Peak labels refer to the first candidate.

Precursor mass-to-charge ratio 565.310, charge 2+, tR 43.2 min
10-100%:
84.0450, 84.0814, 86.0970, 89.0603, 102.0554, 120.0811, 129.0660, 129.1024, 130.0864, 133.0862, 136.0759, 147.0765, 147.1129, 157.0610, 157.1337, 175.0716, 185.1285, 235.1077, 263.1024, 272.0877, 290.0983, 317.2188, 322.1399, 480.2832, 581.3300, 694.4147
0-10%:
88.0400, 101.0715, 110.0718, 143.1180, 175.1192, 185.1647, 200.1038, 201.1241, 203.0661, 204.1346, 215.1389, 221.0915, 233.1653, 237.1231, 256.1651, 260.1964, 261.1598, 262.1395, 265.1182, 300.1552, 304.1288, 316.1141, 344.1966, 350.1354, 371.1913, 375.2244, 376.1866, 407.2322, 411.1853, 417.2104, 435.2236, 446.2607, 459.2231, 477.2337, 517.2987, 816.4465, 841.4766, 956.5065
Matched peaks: immonium E-H2O 84.0450, immonium K-NH3 84.0814, immonium L/I 86.0970, immonium D 88.0400, immonium E 102.0554, y1-H2O 129.1024, y1-NH3 130.0864, y1 147.1129, a2 157.1337, b2 185.1285, internal AIA 256.1651, y2 262.1395, internal DAI 300.1552, internal EDA 316.1141, internal DAIA 371.1913, y3 375.2244, b4-H2O 411.1853, y4 446.2607, y5 517.2987, y8 816.4465
Sequence: ALEDAIAAIDK - 99%
Modified residues: none
Formula: C49H84N12O18
Share of listed intensity explained: 39%
Residues the ladder does not order: A1-L2, D4-I6
Likely interfering peptide: SSDFLTYGLK, charge 2, m/z 565.79; its peaks: b2 175.0716, y2 260.1964, b3 290.0983, y3 317.2188, y4 480.2832, y5 581.3300, y6 694.4147, y7 841.4766, y8 956.5065

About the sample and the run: Digestion enzyme: trypsin. The fragmentation method was HCD.